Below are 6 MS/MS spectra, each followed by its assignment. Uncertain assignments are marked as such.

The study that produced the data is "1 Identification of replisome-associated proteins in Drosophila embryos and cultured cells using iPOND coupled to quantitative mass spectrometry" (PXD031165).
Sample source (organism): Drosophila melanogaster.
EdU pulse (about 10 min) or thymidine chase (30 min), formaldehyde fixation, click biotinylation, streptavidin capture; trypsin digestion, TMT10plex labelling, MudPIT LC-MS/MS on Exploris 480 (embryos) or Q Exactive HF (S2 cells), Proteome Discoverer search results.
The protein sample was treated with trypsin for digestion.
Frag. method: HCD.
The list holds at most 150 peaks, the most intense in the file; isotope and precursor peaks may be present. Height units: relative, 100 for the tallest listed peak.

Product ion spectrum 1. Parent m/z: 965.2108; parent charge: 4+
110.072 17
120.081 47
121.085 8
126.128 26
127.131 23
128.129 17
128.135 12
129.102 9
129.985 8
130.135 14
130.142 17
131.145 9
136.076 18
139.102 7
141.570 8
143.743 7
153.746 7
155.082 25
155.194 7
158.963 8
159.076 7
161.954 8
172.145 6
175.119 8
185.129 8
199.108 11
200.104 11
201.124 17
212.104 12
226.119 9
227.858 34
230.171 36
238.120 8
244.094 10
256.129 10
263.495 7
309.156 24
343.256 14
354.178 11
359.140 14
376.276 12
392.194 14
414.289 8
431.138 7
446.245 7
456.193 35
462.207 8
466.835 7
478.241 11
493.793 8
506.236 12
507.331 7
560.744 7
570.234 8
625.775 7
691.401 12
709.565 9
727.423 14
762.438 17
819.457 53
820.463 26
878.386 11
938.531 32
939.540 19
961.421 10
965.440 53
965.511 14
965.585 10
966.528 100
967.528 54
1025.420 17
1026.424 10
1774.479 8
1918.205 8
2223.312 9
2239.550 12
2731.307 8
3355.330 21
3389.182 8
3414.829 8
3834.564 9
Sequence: unknown

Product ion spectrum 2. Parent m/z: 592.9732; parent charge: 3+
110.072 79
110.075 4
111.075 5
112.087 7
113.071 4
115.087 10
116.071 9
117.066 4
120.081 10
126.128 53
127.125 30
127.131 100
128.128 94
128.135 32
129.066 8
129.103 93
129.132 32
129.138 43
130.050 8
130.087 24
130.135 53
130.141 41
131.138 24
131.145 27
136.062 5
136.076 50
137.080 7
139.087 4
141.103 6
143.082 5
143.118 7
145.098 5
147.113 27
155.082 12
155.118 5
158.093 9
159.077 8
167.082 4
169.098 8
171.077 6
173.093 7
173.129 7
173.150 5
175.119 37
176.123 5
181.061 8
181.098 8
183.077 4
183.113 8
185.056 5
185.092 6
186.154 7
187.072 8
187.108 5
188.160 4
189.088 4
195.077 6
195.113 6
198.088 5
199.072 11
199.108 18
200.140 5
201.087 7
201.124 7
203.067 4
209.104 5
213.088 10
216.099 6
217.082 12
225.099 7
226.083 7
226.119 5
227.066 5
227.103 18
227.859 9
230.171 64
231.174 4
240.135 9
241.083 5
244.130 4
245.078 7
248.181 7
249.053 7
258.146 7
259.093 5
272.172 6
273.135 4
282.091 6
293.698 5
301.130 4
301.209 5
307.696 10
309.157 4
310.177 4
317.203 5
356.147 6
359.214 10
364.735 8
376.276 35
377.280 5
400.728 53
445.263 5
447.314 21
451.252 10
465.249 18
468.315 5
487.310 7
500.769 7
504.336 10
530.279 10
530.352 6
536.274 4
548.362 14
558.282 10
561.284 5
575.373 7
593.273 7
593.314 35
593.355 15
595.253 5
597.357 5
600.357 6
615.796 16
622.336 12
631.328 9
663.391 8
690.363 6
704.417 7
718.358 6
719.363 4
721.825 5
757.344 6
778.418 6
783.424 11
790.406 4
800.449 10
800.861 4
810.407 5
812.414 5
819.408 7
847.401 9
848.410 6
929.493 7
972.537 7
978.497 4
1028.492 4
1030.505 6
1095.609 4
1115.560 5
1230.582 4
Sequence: [TMT6plex]-ANDTSEPEEAQK[TMT6plex] (very likely)
Labelled peaks: 126.13: reporter | 127.13: reporter | 127.13: reporter | 128.13: reporter | 128.14: reporter | 129.13: reporter | 129.14: reporter | 130.14: reporter | 130.14: reporter | 131.14: reporter | 131.15: reporter | 230.17: intact tag | 231.17: intact tag isotope | 301.21: b1 | 376.28: y1 | 377.28: y1 isotope | 487.31: y2-NH3 | 504.34: y2 | 530.28: b3 | 575.37: y3 | 631.33: b4 | 690.36: a5 | 704.42: y4 | 718.36: b5 | 719.36: b5 isotope | 819.41: a6 | 847.40: b6 | 848.41: b6 isotope

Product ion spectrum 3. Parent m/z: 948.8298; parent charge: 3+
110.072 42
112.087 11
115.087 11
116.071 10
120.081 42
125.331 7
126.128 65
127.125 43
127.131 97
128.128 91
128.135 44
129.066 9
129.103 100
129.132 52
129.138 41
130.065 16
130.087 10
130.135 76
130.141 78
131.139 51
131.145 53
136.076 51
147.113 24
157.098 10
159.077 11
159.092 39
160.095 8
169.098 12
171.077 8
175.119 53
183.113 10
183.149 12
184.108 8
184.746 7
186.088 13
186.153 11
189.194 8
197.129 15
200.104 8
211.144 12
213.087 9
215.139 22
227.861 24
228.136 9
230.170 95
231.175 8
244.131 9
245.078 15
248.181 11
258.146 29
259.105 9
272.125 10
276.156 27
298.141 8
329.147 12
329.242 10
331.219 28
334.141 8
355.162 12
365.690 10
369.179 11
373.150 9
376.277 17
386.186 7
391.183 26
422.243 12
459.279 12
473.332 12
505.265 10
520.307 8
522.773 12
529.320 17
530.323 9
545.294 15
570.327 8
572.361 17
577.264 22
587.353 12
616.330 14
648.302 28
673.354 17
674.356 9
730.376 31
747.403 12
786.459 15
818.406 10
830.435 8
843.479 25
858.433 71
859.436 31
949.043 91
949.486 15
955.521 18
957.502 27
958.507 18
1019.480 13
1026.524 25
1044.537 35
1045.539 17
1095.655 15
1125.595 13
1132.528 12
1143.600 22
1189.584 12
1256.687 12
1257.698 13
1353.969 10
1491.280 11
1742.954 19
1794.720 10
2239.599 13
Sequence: none found

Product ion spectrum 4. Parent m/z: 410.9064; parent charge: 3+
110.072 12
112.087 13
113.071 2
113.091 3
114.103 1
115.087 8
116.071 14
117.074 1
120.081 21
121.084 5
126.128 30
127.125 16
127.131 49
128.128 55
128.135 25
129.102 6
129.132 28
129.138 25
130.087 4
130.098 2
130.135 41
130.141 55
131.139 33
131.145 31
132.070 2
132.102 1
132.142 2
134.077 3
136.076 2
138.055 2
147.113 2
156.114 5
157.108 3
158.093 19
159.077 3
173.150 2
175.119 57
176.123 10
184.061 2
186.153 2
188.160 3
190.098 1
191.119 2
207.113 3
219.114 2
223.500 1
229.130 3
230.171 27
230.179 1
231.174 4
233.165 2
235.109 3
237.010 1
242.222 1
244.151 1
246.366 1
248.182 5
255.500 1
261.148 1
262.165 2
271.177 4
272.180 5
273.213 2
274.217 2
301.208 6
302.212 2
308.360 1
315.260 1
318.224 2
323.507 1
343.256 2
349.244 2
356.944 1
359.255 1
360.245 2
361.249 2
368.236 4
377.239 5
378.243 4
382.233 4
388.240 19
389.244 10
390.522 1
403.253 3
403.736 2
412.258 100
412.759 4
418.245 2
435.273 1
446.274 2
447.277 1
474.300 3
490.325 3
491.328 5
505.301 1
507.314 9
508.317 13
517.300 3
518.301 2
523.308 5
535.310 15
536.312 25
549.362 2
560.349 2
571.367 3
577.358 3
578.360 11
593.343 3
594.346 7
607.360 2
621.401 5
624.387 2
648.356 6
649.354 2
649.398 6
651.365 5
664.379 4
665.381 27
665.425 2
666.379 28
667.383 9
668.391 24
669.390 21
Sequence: no peptide assigned

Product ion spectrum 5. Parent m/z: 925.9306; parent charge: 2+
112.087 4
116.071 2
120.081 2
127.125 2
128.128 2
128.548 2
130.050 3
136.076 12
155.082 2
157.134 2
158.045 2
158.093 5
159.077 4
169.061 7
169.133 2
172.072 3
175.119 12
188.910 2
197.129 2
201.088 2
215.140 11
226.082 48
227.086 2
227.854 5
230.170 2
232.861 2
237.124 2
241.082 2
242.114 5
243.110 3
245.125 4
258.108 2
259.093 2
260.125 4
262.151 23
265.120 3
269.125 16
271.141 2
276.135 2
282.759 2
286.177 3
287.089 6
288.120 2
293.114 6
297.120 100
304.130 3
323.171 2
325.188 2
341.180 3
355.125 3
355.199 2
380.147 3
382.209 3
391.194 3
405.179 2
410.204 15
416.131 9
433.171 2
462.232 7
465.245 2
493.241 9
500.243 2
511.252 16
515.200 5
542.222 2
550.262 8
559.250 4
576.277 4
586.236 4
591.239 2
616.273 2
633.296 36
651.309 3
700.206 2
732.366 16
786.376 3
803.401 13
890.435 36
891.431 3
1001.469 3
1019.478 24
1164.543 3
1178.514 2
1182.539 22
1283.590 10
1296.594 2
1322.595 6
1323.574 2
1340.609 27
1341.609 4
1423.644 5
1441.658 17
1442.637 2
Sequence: unassigned

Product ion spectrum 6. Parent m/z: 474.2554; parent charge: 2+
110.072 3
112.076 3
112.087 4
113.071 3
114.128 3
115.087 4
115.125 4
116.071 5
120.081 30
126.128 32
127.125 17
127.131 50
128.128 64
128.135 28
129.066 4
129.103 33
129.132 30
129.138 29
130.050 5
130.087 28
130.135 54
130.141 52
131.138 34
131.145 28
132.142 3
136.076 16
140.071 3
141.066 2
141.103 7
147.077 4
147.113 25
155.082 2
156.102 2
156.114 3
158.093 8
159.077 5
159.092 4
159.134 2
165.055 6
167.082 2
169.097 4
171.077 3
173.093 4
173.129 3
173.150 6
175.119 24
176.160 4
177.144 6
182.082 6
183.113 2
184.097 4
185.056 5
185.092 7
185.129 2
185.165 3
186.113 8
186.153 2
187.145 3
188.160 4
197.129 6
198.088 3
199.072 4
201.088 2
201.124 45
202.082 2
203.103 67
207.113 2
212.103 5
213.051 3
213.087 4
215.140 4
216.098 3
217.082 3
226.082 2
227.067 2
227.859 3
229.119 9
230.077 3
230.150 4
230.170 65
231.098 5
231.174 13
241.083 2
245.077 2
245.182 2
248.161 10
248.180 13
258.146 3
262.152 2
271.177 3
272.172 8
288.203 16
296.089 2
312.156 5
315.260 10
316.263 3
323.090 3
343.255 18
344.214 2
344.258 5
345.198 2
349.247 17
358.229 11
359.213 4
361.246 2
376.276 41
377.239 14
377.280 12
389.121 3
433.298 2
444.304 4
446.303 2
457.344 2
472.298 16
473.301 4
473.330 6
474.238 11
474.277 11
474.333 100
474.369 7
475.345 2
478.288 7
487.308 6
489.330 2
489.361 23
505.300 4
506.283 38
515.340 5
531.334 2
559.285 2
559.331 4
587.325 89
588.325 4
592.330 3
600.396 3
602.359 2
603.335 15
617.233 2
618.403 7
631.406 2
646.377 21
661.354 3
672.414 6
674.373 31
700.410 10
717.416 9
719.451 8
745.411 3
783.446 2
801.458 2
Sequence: unidentified